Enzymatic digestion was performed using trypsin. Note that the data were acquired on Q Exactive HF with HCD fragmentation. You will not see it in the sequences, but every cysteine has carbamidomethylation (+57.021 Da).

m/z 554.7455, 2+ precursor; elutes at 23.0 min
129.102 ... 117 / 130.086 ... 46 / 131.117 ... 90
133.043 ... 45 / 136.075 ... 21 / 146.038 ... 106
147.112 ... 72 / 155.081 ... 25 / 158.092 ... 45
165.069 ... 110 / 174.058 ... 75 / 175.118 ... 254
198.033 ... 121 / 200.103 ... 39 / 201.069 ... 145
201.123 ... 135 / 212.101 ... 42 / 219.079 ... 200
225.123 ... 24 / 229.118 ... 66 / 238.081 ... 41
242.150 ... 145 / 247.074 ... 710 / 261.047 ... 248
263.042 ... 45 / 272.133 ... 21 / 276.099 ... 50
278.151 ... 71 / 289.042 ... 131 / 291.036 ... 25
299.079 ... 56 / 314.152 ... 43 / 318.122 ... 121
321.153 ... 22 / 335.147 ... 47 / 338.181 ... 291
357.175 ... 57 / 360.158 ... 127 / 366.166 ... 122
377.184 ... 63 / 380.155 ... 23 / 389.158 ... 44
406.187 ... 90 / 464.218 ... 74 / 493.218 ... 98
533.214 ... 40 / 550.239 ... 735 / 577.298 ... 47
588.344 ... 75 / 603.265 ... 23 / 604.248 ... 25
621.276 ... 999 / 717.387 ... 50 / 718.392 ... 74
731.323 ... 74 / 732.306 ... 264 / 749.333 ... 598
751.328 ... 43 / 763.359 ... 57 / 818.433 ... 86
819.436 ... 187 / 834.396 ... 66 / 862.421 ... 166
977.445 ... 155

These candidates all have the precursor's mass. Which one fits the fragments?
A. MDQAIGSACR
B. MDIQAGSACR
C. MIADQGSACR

The answer is B.

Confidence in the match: 99%
Fragment ions:
y6: 621.276
y5: 550.239
b2: 247.074
y7: 749.333
y7-NH3: 732.306
y1: 175.118
a2: 219.079
y8: 862.421
y9: 977.445
internal IQ: 242.150
internal DI-CO: 201.123
b3: 360.158
y7-H2O^2: 366.166
y2-NH3: 318.122
y4: 493.218
y3: 406.187
y7-H2O: 731.323
internal DI: 229.118
internal DIQ: 357.175
y2: 335.147
Imm-C(cam): 133.043
y1-NH3: 158.092
y3-NH3: 389.158
y5-NH3: 533.214
internal QA: 200.103
y6-NH3: 604.248
y6-H2O: 603.265